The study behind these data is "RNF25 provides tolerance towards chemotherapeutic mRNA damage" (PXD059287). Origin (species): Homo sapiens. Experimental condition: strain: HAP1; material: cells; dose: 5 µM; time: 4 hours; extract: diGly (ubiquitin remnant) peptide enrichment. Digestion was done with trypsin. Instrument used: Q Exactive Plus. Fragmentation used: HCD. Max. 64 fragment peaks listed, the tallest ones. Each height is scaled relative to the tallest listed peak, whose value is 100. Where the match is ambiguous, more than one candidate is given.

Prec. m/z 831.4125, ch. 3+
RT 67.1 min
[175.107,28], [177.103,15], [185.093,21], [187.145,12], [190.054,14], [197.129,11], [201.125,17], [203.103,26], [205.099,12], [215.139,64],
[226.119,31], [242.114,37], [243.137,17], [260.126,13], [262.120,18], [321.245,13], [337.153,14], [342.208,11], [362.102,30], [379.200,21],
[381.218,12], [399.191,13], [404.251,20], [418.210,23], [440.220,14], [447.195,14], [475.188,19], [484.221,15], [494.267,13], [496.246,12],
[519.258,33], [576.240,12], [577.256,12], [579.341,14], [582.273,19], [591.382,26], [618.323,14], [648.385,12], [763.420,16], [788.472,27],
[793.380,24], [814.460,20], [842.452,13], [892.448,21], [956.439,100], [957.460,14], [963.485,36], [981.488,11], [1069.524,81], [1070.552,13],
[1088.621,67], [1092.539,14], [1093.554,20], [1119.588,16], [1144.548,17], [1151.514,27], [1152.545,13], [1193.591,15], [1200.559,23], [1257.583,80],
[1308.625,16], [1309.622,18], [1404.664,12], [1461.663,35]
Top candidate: EIVK[GG]FEPQVDTEAEDMISAVK
Match confidence: fairly confident
Molecular formula: C108H174N26O39S; Calculated mass: 2491.2152 Da; Precursor mass error: +0.2 ppm; Explained intensity: 19%; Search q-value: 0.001; Measured neutral mass: 2491.216 Da; Order taken from the database: E1-I2, K4-V9, M16-I17, S18-K21
Assigned peaks:
215.139: a2
243.137: b2
342.208: b3
404.251: y4
648.385: y6
763.420: y7
842.452: b6-H2O
892.448: y8
963.485: y9
1092.539: y10
1193.591: y11
1308.625: y12
1309.622: y12 isotope